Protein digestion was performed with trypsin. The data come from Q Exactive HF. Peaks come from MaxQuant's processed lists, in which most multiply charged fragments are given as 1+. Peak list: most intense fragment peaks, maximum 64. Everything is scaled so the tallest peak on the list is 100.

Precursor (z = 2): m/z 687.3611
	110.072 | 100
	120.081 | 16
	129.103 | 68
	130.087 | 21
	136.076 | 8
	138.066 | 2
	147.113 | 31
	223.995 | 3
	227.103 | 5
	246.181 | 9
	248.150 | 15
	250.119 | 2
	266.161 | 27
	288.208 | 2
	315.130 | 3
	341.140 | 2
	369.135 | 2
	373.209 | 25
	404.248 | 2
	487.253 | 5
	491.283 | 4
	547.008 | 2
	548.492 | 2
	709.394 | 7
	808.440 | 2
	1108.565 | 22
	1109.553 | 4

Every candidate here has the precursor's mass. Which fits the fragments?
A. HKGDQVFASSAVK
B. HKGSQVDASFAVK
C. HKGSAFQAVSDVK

Result: A, HKGDQVFASSAVK. The counts of b and y ions that match are 7 for A, 4 for B and 4 for C.

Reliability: confident, 99%
Peak annotations: y(1) at 147.113 | y(2) at 246.181 | y(4) at 404.248 | y(5) at 491.283 | y(7) at 709.394 | y(11) at 1108.565 | b(2) at 266.161 | y(1)-18 at 129.103 | y(1)-17 at 130.087 | b(2)-18 at 248.150 | H immonium at 110.072 | F immonium at 120.081